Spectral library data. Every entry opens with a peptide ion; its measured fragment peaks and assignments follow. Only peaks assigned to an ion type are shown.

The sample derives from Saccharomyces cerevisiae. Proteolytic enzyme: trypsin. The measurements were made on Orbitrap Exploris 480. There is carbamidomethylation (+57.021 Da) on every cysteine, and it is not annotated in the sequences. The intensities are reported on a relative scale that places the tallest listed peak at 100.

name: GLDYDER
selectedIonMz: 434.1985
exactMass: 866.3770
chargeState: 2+
peaks:
  102.055: 9.66  # immonium E
  136.075: 47.75  # immonium Y
  143.118: 100.00  # a(2)
  171.113: 22.34  # b(2)
  175.119: 36.84  # y(1)
  286.144: 6.65  # b(3)
  304.162: 48.27  # y(2)
  419.191: 7.29  # y(3)
  582.250: 25.83  # y(4)
  697.278: 76.07  # y(5)
Probability: 90%

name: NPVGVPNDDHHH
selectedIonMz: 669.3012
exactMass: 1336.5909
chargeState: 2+
peaks:
  110.071: 8.85  # immonium H
  156.077: 14.58  # y(1)
  169.134: 6.64  # int. PV-CO
  184.108: 12.78  # a(2)
  195.077: 8.54  # b(2)-NH3
  197.130: 6.02  # int. PV
  212.104: 16.44  # b(2)
  254.151: 13.12  # int. PVG
  275.126: 15.56  # y(2)-H2O
  294.145: 28.61  # b(3)-NH3
  311.171: 20.81  # b(3)
  351.165: 33.59  # b(4)-NH3
  353.217: 5.60  # int. PVGV
  368.193: 23.38  # b(4)
  430.196: 15.27  # y(3)
  436.176: 10.55  # y(7)(2+)
  450.235: 14.47  # b(5)-NH3
  545.217: 5.48  # y(4)
  579.219: 14.45  # int. PNDDH
  660.246: 6.65  # y(5)
  716.270: 30.91  # int. PNDDHH
  853.333: 12.02  # y(7)-H2O
  871.345: 100.00  # y(7)
  1027.439: 47.17  # y(9)
Probability: 99%

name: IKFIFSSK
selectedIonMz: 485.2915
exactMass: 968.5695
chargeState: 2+
peaks:
  120.081: 15.47  # immonium F
  129.102: 100.00  # y(1)-H2O
  130.086: 3.88  # y(1)-NH3
  147.113: 7.39  # y(1)
  233.164: 7.38  # int. FI-CO
  234.144: 7.03  # y(2)
  242.186: 6.42  # b(2)
  261.160: 9.91  # int. FI
  303.168: 1.87  # y(3)-H2O
  321.177: 13.09  # y(3)
  389.256: 4.13  # b(3)
  408.231: 2.41  # int. FIF
  420.238: 5.52  # y(7)-NH3(2+)
  428.748: 10.82  # y(7)(2+)
  450.236: 3.39  # y(4)-H2O
  468.245: 19.52  # y(4)
  495.263: 1.72  # int. FIFS
  581.330: 15.71  # y(5)
  710.385: 4.53  # y(6)-H2O
  728.398: 64.50  # y(6)
  856.497: 14.95  # y(7)
Probability: 99%

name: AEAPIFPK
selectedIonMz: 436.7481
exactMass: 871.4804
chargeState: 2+
peaks:
  102.055: 28.52  # immonium E
  120.081: 24.29  # immonium F
  129.102: 28.10  # y(1)-H2O
  130.087: 10.49  # y(1)-NH3
  147.113: 13.94  # y(1)
  173.092: 100.00  # a(2)
  201.087: 97.45  # b(2)
  226.156: 8.92  # y(2)-H2O
  244.165: 64.68  # y(2)
  282.183: 14.10  # int. API
  301.190: 42.95  # y(5)(2+)
  358.212: 16.79  # int. PIF
  391.234: 42.98  # y(3)
  429.247: 21.19  # int. APIF
  504.317: 8.21  # y(4)
  601.370: 55.71  # y(5)
  672.408: 47.07  # y(6)
Probability: 99%

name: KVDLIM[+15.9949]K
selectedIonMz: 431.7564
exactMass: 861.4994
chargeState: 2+
peaks:
  101.107: 6.89  # a(1)
  129.102: 100.00  # y(1)-H2O
  130.086: 14.03  # y(1)-NH3
  147.113: 19.15  # y(1)
  230.152: 7.21  # y(2)-CH4SO
  294.148: 24.23  # y(2)
  328.189: 9.74  # int. VDL
  399.757: 16.49  # precursor-CH4SO(2+)
  407.233: 6.35  # y(3)
  423.243: 11.55  # precursor-NH3(2+)
  456.282: 6.38  # b(4)
  541.371: 6.85  # a(5)
  569.367: 6.87  # b(5)
  571.346: 23.13  # y(5)-CH4SO
  635.344: 24.11  # y(5)
  670.416: 28.10  # y(6)-CH4SO
  734.411: 21.67  # y(6)
Probability: 99%